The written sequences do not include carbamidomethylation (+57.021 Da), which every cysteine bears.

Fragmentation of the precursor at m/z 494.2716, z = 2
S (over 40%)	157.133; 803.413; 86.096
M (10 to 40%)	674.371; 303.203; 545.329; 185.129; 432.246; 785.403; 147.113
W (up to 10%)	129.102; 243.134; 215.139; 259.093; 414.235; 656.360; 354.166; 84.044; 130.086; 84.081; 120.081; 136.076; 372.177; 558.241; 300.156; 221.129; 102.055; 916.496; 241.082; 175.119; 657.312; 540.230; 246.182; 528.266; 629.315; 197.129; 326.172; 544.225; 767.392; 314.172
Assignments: 147.113 [y1 +K], 246.182 [y2 +V], 303.203 [y3 +G], 432.246 [y4 +E], 545.329 [y5 +I], 674.371 [y6 +E], 803.413 [y7 +E], 916.496 [y8 +L], 185.129 [b2 +AL], 314.172 [b3 +E], 129.102 [y1-H2O], 130.086 [y1-NH3], 414.235 [y4-H2O], 656.360 [y6-H2O], 785.403 [y7-H2O], 157.133 [a2], 215.139 [LE-CO internal], 241.082 [EE-H2O internal], 243.134 [LE internal], 259.093 [EE internal], 300.156 [IEG internal], 354.166 [LEE-H2O internal], 372.177 [LEE internal], 84.044 [imm E-H2O], 84.081 [imm K-NH3], 86.096 [imm L/I], 102.055 [imm E]
First choice: ALEEIEGVK
Match probability: 99%
Modifications: none
Formula: C43H74N10O16
Calculated mass: 986.5284 Da
Mass error: +0.2 ppm
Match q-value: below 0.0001
From protein: HMA domain-containing protein (KIW84_012045, A0A9D5BGP6)

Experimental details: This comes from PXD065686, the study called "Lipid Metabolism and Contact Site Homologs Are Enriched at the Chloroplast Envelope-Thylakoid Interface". The sample comes from Lathyrus oleraceus. Sample details: material: chloroplast membrane fraction; extract: sucrose gradient membrane fraction, in-gel tryptic digest. The proteins had been digested by trypsin. Run on Orbitrap Eclipse.